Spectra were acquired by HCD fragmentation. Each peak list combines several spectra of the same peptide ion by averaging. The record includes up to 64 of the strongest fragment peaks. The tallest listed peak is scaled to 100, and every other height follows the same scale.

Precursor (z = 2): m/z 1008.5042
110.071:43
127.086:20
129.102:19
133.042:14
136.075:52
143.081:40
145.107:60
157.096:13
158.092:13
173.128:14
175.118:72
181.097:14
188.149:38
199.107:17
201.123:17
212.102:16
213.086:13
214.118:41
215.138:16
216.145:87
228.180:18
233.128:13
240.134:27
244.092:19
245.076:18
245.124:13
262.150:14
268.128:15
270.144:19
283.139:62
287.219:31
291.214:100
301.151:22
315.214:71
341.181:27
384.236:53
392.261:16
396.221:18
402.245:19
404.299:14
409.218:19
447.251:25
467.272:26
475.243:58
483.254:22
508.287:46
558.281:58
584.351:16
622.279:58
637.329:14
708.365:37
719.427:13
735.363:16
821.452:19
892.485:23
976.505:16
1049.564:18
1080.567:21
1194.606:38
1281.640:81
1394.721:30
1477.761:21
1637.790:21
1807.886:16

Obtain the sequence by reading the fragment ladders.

Precursor (2+) at m/z 1008.5042: neutral mass 2014.994 Da.

Starting from water plus a proton (19.018), the y series reads from the C-terminus:
y1 175.118: +156.100 = R
y2 262.150: +87.032 = S
y3 409.218: +147.068 = F
y4 508.287: +99.069 = V
y5 637.329: +129.042 = E
y6 708.365: +71.036 = A
y7 821.452: +113.087 = L/I
y8 892.485: +71.033 = A
y10 1080.567: +188.082 = possibly S + T
y11 1194.606: +114.039 = N
y12 1281.640: +87.034 = S
y13 1394.721: +113.081 = L/I
Delta mass, final y ion to intact peptide (MH+): 621.28 = residues left unassigned

b series, reading in from the N-terminus, initial value a proton (1.007):
b1 216.145: +215.138 = A with the terminal +144.10
b2 315.214: +99.069 = V
b? 475.243: +160.029 = possibly C + G
b? 622.279: +147.036 = M(+15.99)
b? 735.363: +113.084 = L/I

Reading, N- to C-terminus: (itraq4)-AV[160.029 Da]M(ox)LSN[188.082 Da]ALAEVFSR (unresolved stretches are given as masses). I and L are not distinguished.

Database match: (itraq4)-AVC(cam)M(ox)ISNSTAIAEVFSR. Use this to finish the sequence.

- C(cam): calculated 160.031, observed 160.029
- ST: calculated 188.080, observed 188.082
The peptide's calculated mass is 2014.994 Da.

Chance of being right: 99%
Assigned peaks: Imm-C(cam) = 133.04; whole tag = 145.11; y1-NH3 = 158.09; internal IS-CO = 173.13; y1 = 175.12; a1 = 188.15; internal IS = 201.12; b1 = 216.15; y2-NH3 = 245.12; y2 = 262.15; a2 = 287.22; b2 = 315.21; y3 = 409.22; a3 = 447.25; b3 = 475.24; y4 = 508.29; b4-CH4SO = 558.28; b4 = 622.28; y5 = 637.33; y6 = 708.37; b5 = 735.36; y7 = 821.45; y8 = 892.49; y9-NH3 = 976.51; y10 = 1080.57; y11 = 1194.61; y12 = 1281.64; y13 = 1394.72; y14-CH4SO = 1477.76; y15-CH4SO = 1637.79